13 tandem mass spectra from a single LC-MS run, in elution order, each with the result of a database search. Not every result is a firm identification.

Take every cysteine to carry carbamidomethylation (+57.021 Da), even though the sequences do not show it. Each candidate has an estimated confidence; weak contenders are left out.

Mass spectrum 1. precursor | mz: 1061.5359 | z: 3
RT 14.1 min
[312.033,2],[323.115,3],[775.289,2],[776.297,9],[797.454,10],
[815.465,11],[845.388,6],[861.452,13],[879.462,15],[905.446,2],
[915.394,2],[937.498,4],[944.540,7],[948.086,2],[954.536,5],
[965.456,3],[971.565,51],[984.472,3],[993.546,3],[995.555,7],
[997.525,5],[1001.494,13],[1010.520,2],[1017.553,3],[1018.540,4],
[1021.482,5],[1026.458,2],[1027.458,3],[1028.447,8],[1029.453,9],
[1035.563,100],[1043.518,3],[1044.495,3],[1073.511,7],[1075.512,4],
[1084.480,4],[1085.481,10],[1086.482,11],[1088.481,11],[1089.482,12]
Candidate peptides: not identified

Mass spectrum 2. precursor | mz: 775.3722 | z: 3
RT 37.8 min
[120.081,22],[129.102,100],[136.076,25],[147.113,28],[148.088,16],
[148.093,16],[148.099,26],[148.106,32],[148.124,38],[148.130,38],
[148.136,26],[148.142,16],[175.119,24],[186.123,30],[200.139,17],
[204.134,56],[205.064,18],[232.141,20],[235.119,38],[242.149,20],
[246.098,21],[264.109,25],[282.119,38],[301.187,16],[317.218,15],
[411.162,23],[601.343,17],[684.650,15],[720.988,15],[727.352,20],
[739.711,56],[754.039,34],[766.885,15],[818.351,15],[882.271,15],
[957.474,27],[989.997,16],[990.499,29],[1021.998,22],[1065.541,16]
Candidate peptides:
1. GSHEYCDVM(ox)GRVDIITGTLGK: 90%
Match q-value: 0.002; Order taken from the database: G1-S2, Y5-I14, I15-T18
Marked peaks: 129.10 is y1-H2O, 204.13 is y2, 282.12 is b3, 754.04 is precursor-CH4SO 3+, 186.12 is y2-H2O, 990.50 is y18-CH4SO 2+ 13C, 147.11 is y1, 957.47 is y17 2+, 264.11 is b3-H2O, 136.08 is immonium Y, 411.16 is b4, 1022.00 is y18 2+, 727.35 is y19 3+, 990.00 is y18-CH4SO 2+, 317.22 is y3, 818.35 is b14 2+

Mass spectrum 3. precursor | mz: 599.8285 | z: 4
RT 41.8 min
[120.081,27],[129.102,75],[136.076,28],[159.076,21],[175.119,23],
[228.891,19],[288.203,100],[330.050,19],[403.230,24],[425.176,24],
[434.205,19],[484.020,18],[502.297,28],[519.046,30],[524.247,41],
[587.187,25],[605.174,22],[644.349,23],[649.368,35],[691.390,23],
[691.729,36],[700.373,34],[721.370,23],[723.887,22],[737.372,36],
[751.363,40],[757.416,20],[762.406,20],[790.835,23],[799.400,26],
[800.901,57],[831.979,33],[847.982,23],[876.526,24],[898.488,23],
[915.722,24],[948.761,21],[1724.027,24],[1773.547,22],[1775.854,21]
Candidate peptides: unknown

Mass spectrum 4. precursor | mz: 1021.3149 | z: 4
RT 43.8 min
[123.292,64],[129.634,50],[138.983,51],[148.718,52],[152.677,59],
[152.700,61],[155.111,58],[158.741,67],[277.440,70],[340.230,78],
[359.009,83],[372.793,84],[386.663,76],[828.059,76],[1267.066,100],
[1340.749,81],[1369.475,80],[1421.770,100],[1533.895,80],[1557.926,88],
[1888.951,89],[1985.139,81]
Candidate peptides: no peptide assigned

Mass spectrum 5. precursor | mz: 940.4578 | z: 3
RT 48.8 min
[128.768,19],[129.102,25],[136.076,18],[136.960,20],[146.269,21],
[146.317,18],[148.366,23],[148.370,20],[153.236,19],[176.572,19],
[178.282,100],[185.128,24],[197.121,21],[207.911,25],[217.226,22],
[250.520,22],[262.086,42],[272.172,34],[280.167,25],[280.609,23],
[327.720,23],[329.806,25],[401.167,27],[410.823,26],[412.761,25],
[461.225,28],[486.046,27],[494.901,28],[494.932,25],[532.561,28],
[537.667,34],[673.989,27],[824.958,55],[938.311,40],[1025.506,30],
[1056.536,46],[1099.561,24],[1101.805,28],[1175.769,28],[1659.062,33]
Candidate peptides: none found

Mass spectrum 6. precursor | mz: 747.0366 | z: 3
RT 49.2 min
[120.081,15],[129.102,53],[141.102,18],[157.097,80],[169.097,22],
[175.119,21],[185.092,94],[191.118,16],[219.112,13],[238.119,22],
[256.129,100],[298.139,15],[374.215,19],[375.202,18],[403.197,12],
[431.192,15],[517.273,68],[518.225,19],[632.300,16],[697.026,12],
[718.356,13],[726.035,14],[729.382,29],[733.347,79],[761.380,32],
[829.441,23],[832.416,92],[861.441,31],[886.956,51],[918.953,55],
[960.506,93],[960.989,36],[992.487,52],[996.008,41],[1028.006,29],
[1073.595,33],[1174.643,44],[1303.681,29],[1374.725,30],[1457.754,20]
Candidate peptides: no peptide assigned

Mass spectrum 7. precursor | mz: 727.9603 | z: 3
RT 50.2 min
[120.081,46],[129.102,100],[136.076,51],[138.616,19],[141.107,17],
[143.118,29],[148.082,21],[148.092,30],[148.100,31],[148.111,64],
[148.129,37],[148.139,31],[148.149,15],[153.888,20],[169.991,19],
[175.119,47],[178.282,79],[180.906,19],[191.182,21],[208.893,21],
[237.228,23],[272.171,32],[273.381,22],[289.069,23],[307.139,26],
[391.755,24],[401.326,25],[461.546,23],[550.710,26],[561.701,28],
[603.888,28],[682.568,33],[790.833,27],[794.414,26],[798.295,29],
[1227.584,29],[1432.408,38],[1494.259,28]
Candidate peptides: none found

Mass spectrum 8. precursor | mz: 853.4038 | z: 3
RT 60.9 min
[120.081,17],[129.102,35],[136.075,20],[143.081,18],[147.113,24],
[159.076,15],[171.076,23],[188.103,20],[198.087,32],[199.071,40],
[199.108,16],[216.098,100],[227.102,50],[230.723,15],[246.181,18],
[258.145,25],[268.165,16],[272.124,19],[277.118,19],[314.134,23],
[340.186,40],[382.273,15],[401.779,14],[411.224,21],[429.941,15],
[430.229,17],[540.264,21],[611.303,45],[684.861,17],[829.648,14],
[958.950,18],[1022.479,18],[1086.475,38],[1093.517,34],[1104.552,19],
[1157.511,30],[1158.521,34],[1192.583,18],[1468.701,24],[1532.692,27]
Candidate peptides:
1. NTSPEIAEAIFEVAGYDEKM(ox)AEK: 90%
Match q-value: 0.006; Order taken from the database: N1-T2, S3-I6, A7-I10, F11-V13, G15-E22
Marked peaks: 216.10 is b2, 611.30 is internal PEIAEA, 199.07 is b2-NH3, 340.19 is internal PEI, 1086.48 is y9, 129.10 is y1-H2O, 1093.52 is y10-CH4SO, 1158.52 is y10 13C, 198.09 is b2-H2O, 1157.51 is y10, 1532.69 is y13, 258.15 is y2-H2O, 1468.70 is y13-CH4SO, 147.11 is y1, 314.13 is internal SPE, 540.26 is internal PEIAE, 411.22 is internal PEIA, 188.10 is a2, 136.08 is immonium Y, 272.12 is internal AEA, 1022.48 is y9-CH4SO, 958.95 is y17 2+, 1192.58 is y11-CH4SO, 430.23 is y4-CH4SO, 120.08 is immonium F

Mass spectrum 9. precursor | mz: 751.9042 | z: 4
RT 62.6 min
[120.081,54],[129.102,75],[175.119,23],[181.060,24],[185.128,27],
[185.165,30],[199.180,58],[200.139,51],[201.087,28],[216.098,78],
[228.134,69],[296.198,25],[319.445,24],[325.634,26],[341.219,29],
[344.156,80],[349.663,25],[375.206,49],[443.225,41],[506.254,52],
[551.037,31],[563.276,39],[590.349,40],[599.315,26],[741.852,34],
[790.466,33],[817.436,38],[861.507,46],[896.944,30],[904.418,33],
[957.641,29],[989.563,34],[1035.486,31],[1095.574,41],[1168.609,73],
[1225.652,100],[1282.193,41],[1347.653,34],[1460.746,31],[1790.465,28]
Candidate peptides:
1. SQQVIIFDTTLRDGEQALQASLSVKEK: 90%
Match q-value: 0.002; Order taken from the database: S1-Q2, F7-L18, S21-L22, S23-K27
Marked peaks: 344.16 is b3, 216.10 is b2, 129.10 is y1-H2O, 1168.61 is y21 2+, 120.08 is immonium F, 861.51 is y8, 443.23 is b4, 590.35 is y5, 989.56 is y9, 790.47 is y7, 341.22 is internal QVI

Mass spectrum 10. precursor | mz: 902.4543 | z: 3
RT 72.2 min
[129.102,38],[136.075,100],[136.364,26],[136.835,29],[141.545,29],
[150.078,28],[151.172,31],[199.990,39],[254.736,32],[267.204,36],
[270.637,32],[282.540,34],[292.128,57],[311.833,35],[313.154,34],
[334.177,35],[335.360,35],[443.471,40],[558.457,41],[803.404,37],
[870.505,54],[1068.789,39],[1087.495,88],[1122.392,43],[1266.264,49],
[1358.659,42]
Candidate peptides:
1. IGYAVGSIKEMQEIVDSMTIETYK: 60%
Marked peaks: 136.08 is immonium Y, 1087.50 is y9, 292.13 is internal GYA, 129.10 is y1-H2O, 334.18 is b3, 270.64 is y4 2+

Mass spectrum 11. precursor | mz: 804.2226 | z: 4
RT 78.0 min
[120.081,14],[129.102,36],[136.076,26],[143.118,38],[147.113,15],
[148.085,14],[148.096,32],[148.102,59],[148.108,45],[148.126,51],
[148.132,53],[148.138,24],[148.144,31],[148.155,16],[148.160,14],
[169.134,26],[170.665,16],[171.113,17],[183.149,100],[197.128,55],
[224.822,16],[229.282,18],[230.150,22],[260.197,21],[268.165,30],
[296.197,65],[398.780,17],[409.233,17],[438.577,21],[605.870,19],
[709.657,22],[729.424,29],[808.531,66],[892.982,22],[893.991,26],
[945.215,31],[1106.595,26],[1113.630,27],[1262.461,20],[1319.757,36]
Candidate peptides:
1. GLPIPVVITVYADRSFTFVTKTPPAAVLLK: 60%
Marked peaks: 808.53 is y8, 296.20 is internal PVV, 143.12 is a2, 129.10 is y1-H2O, 945.22 is y26 3+, 268.17 is b3, 136.08 is immonium Y, 260.20 is y2, 171.11 is b2, 147.11 is y1, 120.08 is immonium F

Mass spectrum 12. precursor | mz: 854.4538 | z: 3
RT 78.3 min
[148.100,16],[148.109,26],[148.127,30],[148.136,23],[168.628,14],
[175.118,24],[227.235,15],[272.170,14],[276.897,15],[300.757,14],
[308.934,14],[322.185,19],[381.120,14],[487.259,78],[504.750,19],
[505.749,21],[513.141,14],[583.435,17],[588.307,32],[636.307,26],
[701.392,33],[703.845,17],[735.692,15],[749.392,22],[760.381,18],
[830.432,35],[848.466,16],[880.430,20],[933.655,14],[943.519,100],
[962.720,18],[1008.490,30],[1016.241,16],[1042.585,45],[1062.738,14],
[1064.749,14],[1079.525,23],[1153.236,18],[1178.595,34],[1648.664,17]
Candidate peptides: unknown

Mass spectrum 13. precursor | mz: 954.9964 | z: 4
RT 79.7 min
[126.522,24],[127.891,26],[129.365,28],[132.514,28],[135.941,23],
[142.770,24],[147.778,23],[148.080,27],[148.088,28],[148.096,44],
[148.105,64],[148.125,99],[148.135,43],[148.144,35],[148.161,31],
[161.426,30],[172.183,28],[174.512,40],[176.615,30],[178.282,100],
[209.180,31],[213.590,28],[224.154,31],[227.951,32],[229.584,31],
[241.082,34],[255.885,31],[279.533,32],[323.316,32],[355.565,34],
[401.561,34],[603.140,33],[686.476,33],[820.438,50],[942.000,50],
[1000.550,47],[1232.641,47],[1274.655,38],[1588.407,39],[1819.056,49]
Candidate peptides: unknown

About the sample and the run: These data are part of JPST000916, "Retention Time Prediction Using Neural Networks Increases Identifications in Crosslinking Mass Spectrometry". The sample material stems from Escherichia coli. The study develops a neural network (xiRT) to predict chromatographic retention times of crosslinked peptides and uses them to rescore crosslink identifications. Data come from a DSS-crosslinked E. coli lysate separated by SEC, SCX, hSAX and reversed-phase chromatography, and from a crosslinked Fanconi anaemia monoubiquitin ligase complex separated by SCX and reversed phase. E. coli K-12 lysate SEC-fractionated, crosslinked with DSS, pooled, reduced/alkylated, LysC/trypsin digested, SCX and hSAX fractionated; nano-RP C18 50 cm LC, Q Exactive HF (or Fusion Lumos), top10 stepped-HCD, precursors z=3-6. Sample details: material: Fanconi anaemia monoubiquitin ligase complex; extract: SCX fractionation; fraction: SCX 25 to 28. Digested with trypsin.